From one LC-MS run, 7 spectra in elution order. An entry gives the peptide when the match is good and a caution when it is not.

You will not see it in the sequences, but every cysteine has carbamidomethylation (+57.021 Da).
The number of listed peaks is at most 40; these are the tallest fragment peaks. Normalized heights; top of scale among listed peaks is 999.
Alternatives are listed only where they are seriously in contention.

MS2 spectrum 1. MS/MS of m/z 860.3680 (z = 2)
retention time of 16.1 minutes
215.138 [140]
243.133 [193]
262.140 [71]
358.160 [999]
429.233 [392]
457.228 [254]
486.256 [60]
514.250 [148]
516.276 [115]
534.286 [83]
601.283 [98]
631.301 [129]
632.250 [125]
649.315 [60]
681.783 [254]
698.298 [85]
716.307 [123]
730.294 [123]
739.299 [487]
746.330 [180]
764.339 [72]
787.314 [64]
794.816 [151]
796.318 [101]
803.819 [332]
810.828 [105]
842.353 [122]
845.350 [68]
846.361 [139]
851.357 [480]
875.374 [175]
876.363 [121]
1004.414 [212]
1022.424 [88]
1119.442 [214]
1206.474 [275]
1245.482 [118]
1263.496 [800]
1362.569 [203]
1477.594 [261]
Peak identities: no ion series assigned
Best match: unidentified
Neutral mass: 1718.721 Da

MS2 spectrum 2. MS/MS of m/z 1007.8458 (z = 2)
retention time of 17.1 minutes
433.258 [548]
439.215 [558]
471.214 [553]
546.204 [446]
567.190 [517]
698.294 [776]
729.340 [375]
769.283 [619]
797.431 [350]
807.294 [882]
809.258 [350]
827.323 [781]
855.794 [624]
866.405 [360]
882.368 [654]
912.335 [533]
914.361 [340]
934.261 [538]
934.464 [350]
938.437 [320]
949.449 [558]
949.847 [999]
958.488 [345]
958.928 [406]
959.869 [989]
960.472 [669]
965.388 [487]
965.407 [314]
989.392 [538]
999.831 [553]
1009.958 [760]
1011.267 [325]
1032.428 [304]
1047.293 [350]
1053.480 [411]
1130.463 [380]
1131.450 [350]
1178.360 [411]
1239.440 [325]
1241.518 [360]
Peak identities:
* 546.204 = b5
* 698.294 = y6
* 855.794 = y15-NH3(2+)
* 914.361 = y8
* 1130.463 = y10
Best match: DTAEEDS[Phospho]GTDSEYDESGK
Confidence: 0.40
Other candidates: DTAEEDSGT[Phospho]DSEYDESGK (prob. 0.15)
Neutral mass: 2013.677 Da

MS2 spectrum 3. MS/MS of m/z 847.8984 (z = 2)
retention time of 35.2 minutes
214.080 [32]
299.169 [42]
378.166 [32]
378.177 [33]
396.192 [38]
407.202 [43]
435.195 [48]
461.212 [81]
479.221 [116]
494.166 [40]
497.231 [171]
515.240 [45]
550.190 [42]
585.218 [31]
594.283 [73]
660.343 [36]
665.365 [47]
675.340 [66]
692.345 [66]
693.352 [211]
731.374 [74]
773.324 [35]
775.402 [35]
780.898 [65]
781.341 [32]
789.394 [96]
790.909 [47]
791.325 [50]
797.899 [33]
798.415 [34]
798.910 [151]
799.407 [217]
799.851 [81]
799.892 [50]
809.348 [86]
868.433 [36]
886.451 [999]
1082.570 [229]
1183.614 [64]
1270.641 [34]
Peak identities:
* 214.080 = b3-H3PO4
* 494.166 = b5-H2O
* 515.240 = b6-H3PO4
* 692.345 = y7
* 781.341 = a8
* 789.394 = y8
* 791.325 = b8-H2O
* 798.910 = p-H3PO4(2+)
* 799.407 = p-H3PO4(2+) isotope
* 809.348 = b8
* 868.433 = y9-H2O
* 886.451 = y9
* 1082.570 = y11
* 1183.614 = y12
* 1270.641 = y13
Best match: S[Phospho]SGLSTPVPPSAGHLAH
Confidence: 0.65
Other candidates: SS[Phospho]GLSTPVPPSAGHLAH (prob. 0.20)
Protein match: KN motif and ankyrin repeat domain-containing protein 2 (KANK2, Q63ZY3)
Residues: 171-187
Neutral mass: 1693.782 Da

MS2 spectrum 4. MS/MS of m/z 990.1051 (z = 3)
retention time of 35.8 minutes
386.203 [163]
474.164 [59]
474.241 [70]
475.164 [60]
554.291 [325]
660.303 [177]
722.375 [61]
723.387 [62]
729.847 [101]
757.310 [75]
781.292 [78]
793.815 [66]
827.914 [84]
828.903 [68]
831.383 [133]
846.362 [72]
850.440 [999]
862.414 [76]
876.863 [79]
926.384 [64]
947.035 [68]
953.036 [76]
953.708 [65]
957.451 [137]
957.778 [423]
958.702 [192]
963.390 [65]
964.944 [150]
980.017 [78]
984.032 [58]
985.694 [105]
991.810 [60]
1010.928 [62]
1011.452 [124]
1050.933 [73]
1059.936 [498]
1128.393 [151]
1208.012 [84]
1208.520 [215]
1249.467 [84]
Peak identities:
* 386.203 = b4
* 474.241 = y6
* 554.291 = b6
* 660.303 = y8
* 722.375 = b8
* 846.362 = y10
* 850.440 = b9
* 876.863 = y19(2+)
* 957.451 = p-H3PO4(3+)
* 957.778 = p-H3PO4(3+) isotope
* 1050.933 = y23-H2O(2+)
* 1059.936 = y23(2+)
* 1128.393 = y12
* 1208.012 = y26(2+)
* 1208.520 = y26(2+) isotope
Best match: GSLQPAPAQPPGDPAAQASVS[Phospho]N[Deamidated]GEDAGGGAGR
Confidence: 0.90
Mass error: -2.1 ppm
Intensity explained: 63%
Protein match: Ubiquitin domain-containing protein UBFD1 (UBFD1, O14562)
Residues: 52-83
Neutral mass: 2967.293 Da

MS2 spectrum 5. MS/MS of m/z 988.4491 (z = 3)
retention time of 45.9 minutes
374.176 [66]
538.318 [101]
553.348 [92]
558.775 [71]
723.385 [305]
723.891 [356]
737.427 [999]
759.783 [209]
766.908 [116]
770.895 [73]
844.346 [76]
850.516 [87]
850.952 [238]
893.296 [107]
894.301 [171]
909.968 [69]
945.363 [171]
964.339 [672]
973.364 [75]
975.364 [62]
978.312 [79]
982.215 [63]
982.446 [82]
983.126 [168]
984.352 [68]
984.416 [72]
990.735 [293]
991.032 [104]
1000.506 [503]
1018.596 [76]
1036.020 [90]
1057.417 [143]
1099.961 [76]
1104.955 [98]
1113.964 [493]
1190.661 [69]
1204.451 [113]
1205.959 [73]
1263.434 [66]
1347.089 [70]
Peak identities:
* 538.318 = y11(2+)
* 553.348 = y5
* 723.385 = y15(2+)
* 723.891 = y15(2+) isotope
* 737.427 = y7
* 759.783 = b15(2+)
* 766.908 = y16(2+)
* 850.516 = y8
* 850.952 = y18(2+)
* 893.296 = b8
* 964.339 = b9
* 973.364 = b20(2+)
* 982.446 = p-H2O(3+)
* 1000.506 = y21(2+)
* 1018.596 = y10
* 1036.020 = y22(2+)
* 1057.417 = b22(2+)
* 1104.955 = b23-H2O(2+)
* 1113.964 = b23(2+)
* 1190.661 = y12
* 1263.434 = b12
Best match: S[Phospho]EHSN[Deamidated]GTVAPDSPASPASDGPALPSPAIPR
Confidence: 0.90
Mass error: -3.1 ppm
Intensity explained: 72%
Protein match: Junctophilin-2 (JPH2, Q9BR39)
Residues: 168-197
Neutral mass: 2962.325 Da

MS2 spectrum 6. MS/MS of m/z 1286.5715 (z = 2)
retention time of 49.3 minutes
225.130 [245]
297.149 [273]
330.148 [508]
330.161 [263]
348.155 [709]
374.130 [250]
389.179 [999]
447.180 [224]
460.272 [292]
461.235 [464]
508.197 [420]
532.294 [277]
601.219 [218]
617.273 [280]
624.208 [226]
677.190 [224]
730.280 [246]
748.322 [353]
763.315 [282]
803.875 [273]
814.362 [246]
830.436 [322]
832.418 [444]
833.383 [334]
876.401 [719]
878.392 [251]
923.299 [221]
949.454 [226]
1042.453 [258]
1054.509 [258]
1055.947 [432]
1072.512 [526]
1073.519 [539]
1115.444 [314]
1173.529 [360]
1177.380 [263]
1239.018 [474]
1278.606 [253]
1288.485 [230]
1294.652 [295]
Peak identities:
* 330.148 = b3-H2O
* 348.155 = b3
* 389.179 = int. PYQ
* 461.235 = b4
* 617.273 = int. PYQPM
* 763.315 = y7
* 876.401 = y8
* 1054.509 = y10-H2O
* 1055.947 = y19(2+)
* 1072.512 = y10
* 1073.519 = y10 isotope
Best match: VM[Oxidation]TIPYQPMPASS[Phospho]PVICAGGQDR as its M+1 isotope
Confidence: 0.50
Other candidates: VM[Oxidation]TIPYQPMPAS[Phospho]SPVICAGGQDR as its M+1 isotope (prob. 0.05)
Neutral mass: 2571.128 Da (M+1 peak)

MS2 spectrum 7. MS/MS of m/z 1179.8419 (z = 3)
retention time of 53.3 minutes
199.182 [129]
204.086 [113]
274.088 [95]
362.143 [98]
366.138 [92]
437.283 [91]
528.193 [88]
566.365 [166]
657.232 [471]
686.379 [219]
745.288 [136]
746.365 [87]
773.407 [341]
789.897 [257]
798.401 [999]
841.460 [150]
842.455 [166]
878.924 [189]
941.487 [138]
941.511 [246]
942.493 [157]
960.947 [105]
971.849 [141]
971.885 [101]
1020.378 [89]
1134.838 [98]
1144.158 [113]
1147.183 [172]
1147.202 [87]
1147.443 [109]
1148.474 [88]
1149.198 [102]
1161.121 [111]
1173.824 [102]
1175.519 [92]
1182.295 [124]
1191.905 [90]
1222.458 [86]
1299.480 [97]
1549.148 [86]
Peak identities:
* 686.379 = y6
* 745.288 = b12(2+)
* 773.407 = y7
* 798.401 = y16(2+)
* 1147.443 = b19(2+)
* 1173.824 = p-NH3(3+)
Best match: S[Phospho]LSCSHEQFSFVEYCPPSANSTPASTPELAR as its M+1 isotope
Confidence: 0.35
Other candidates: SLSCS[Phospho]HEQFSFVEYCPPSANSTPASTPELAR as its M+1 isotope (prob. 0.10); SLS[Phospho]CSHEQFSFVEYCPPSANSTPASTPELAR as its M+1 isotope (prob. 0.10); SLSCSHEQFS[Phospho]FVEYCPPSANSTPASTPELAR as its M+1 isotope (prob. 0.05)
Neutral mass: 3536.504 Da (M+1 peak)

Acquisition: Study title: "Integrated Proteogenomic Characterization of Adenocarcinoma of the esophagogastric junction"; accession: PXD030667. The analysed material came from Homo sapiens. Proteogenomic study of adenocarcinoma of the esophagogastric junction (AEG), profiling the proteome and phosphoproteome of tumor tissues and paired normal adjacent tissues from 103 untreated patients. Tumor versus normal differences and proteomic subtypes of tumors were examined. The protease here was trypsin. These spectra were measured on autoflex.